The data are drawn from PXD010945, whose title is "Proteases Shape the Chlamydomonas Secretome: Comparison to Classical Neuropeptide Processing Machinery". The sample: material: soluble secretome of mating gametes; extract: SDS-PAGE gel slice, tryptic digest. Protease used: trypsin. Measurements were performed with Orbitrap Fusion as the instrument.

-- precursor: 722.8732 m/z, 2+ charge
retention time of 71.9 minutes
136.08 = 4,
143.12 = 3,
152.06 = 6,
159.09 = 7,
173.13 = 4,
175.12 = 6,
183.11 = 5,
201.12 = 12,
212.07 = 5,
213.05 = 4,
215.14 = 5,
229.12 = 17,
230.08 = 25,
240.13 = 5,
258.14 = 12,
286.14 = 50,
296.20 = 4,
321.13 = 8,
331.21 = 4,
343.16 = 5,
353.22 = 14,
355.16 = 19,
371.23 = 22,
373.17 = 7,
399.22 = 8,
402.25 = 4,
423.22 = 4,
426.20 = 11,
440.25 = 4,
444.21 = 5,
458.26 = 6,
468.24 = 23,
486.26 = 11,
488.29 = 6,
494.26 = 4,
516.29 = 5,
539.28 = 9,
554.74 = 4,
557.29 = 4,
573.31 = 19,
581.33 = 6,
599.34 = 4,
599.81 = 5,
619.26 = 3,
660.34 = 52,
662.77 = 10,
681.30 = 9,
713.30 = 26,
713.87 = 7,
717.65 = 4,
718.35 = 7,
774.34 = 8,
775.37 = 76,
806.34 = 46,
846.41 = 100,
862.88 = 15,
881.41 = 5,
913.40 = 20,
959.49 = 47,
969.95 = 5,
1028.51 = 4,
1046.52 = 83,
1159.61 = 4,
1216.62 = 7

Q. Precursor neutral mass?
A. Result 1443.732 Da; calc: (m/z − 1.00728) × 2.

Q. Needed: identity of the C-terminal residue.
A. Arginine [R].

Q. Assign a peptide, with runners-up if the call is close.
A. LDGLSLADSGGGAGVR
Confidence: very strong, 99%

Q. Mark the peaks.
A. 175.12 y1, 201.12 a2, 229.12 b2, 258.14 a3, 286.14 b3, 331.21 y3, 371.23 a4, 373.17 internal-DGLS, 399.22 b4, 402.25 y4, 458.26 a5, 468.24 b5-H2O, 486.26 b5, 516.29 y6, 573.31 y7, 581.33 b6-H2O, 599.34 b6, 599.81 y14-H2O 2+, 660.34 y8, 713.87 prec-H2O 2+, 775.37 y9, 846.41 y10, 959.49 y11, 1028.51 y12-H2O, 1046.52 y12, 1159.61 y13, 1216.62 y14